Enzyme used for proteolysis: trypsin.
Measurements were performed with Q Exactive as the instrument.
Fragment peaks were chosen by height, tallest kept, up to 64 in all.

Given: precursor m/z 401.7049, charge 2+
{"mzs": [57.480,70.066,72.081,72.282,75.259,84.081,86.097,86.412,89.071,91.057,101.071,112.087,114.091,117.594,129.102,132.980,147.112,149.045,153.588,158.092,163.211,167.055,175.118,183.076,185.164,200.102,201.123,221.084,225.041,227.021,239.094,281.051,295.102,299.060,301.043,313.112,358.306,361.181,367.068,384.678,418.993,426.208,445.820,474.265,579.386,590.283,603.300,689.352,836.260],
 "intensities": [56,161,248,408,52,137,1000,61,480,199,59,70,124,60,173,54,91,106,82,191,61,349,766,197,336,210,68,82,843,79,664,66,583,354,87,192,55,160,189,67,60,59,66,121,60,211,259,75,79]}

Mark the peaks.
m/z 86.097: immonium L/I
m/z 101.071: immonium Q
m/z 112.087: immonium R-NH3
m/z 158.092: y1-NH3
m/z 175.118: y1
m/z 183.076: b2-NH3
m/z 200.102: b2
m/z 361.181: y3
m/z 474.265: y4

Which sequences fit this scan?
AQELADR
Probability: 95%
Could also be: none found

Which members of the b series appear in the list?
b2.

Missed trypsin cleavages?
Zero missed sites.

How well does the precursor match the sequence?
Theoretical m/z = 401.7063, thus error = -3.5 ppm.